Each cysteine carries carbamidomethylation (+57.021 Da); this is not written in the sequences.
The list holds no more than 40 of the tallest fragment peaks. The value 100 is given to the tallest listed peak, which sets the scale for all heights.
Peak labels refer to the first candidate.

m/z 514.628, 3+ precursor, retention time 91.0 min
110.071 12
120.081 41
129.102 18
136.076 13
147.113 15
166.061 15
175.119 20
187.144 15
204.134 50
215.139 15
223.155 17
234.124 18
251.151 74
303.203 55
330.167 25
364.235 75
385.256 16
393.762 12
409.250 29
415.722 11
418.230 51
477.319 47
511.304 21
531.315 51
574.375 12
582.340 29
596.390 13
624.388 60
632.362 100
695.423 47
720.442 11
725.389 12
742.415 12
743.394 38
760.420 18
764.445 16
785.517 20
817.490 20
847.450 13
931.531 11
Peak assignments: 147.113 -> y1 +K, 204.134 -> y2 +G, 303.203 -> y3 +V, 418.230 -> y4 +D, 531.315 -> y5 +L, 632.362 -> y6 +T, 760.420 -> y7 +Q, 847.450 -> y8 +S, 251.151 -> b2 +IH, 364.235 -> b3 +I, 477.319 -> b4 +L, 624.388 -> b5 +F, 695.423 -> b6 +A, 129.102 -> y1-H2O, 742.415 -> y7-H2O, 743.394 -> y7-NH3, 415.722 -> y8-NH3(2+), 764.445 -> b7-H2O, 223.155 -> a2, 596.390 -> a5, 187.144 -> internal-TL-CO, 215.139 -> internal-TL, 330.167 -> internal-TLD, 511.304 -> internal-HILF, 110.071 -> Imm-H, 120.081 -> Imm-F
What it could be:
- IHILFASQTLDVGK (prob. 99%)
Modified residues: none; Formula: C71H116N18O20; Calculated mass: 1540.8613 Da; Intensity explained: 79%; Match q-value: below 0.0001; Source protein: ESX-3 secretion system protein EccC3 (eccC3, P9WNA9); Protein positions: 626-639; Precursor neutral mass: 1540.862 Da; Order taken from the database: I1-H2

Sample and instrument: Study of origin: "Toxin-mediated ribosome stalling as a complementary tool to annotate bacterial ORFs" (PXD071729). Organism(s): Mycobacterium tuberculosis H37Rv. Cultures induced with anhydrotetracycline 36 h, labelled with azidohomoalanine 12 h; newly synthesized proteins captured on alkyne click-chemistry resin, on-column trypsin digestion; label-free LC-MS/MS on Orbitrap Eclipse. For digestion, trypsin was used. The mass spectrometer was Orbitrap Eclipse.